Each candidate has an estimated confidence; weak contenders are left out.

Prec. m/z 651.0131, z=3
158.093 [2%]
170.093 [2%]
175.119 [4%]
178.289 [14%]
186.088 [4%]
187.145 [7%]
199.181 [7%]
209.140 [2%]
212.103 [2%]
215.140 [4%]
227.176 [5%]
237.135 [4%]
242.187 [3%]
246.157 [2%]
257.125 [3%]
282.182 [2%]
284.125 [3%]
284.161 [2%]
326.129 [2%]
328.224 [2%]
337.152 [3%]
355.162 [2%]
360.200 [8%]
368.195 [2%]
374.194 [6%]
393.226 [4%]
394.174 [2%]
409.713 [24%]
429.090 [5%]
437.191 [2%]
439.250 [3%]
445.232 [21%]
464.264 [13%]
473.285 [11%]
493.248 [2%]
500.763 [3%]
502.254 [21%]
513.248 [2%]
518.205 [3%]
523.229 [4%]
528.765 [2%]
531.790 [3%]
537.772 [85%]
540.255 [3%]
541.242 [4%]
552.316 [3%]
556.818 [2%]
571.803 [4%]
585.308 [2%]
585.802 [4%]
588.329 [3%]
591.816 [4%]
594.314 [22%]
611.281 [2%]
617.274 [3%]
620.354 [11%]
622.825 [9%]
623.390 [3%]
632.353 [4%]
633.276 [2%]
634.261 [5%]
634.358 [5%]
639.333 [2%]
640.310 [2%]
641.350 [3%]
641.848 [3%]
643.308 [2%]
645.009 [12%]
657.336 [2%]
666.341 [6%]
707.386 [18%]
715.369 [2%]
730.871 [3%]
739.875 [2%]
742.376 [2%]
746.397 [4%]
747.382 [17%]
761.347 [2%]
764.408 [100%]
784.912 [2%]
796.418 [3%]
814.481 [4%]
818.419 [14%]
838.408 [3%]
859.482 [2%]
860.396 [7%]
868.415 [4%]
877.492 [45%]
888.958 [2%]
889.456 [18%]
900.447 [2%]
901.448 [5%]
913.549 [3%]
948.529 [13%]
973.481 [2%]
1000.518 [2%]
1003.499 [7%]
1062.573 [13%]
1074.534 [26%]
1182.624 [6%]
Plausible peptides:
#1 HVGVAPADAANALGSFINAR, 99%
Modifications: none | Formula: C85H135N27O26 | Precursor mass error: +5.3 ppm | Share of listed intensity explained: 77% | Protein match: UDP-N-acetylmuramate--L-alanyl-gamma-D-glutamyl-meso-2,6-diaminoheptandioate ligase (mpl, P37773) | Species: Escherichia coli | Precursor neutral mass: 1950.017 Da
Peak assignments:
mz,ion
175.119,y1
246.157,y2
360.200,y3
473.285,y4
620.354,y5
707.386,y6
764.408,y7
877.492,y8
439.250,y8++
948.529,y9
1062.573,y10
531.790,y10++
237.135,b2
393.226,b4
464.264,b5
632.353,b7
747.382,b8
374.194,b8++
818.419,b9
409.713,b9++
889.456,b10
445.232,b10++
1003.499,b11
502.254,b11++
1074.534,b12
537.772,b12++
594.314,b13++
622.825,b14++
666.341,b15++
739.875,b16++
796.418,b17++
888.958,b19++
158.093,y1-NH3
746.397,y7-H2O
859.482,y8-H2O
493.248,b11-H2O++
528.765,b12-H2O++
585.308,b13-H2O++
585.802,b13-NH3++
657.336,b15-H2O++
730.871,b16-H2O++
209.140,a2
645.009,precursor-H2O+++
186.088,int(AN)
257.125,int(AAN)
284.125,int(PAD)
355.162,int(APAD)

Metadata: The biological material was derived from Escherichia coli. The sample: fraction: peptide SEC fraction 8. Digestion of the proteins employed trypsin. The spectra come from Orbitrap Fusion Lumos, and fragmentation was by HCD.